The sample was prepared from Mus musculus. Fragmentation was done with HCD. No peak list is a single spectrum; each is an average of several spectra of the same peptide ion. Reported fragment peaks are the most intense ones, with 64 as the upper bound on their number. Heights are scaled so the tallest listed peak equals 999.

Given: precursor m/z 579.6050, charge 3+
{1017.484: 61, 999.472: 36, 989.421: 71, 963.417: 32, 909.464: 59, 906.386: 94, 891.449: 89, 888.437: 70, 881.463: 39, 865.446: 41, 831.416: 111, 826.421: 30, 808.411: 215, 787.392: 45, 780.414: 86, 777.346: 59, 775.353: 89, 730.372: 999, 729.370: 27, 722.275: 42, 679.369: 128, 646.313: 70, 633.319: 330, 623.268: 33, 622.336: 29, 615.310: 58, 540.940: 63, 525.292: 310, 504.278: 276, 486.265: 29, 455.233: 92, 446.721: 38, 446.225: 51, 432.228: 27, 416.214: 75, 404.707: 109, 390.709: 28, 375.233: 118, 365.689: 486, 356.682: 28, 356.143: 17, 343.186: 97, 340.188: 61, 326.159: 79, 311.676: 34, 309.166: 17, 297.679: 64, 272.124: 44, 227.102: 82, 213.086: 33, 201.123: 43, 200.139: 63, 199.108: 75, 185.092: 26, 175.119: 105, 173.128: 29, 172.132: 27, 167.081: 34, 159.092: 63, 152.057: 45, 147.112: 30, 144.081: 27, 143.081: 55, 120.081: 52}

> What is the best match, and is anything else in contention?
1. WRLS(ph)PGETPEESLR (99%)

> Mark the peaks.
159.09,immonium W
173.13,internal SL-CO
175.12,y1
199.11,internal TP
201.12,internal SL
227.10,internal PE
311.68,b5-H3PO4++
326.16,b2-NH3
340.19,b6-H3PO4++
343.19,b2
356.14,internal PEE
356.68,y6-H2O++
365.69,y6++
375.23,y3
404.71,b7-H3PO4++
416.21,y7++
455.23,b8-H3PO4++
486.27,y4-H2O
504.28,y4
525.29,b4-H3PO4
615.31,y5-H2O
623.27,b4
633.32,y5
679.37,b6-H3PO4
730.37,y6
777.35,b6
808.41,b7-H3PO4
831.42,y7
906.39,b7
909.46,b8-H3PO4
989.42,b8-H2O
999.47,y9-H2O
1017.48,y9

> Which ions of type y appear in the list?
y1, y3, y4, y5, y6, y7 and y9.

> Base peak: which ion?
The ion at m/z 730.372 is y6, corresponding to the last 6 residues (PEESLR), charge 1+.

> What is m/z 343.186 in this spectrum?
The ion at m/z 343.186 is b2, corresponding to the first 2 residues (WR), charge 1+.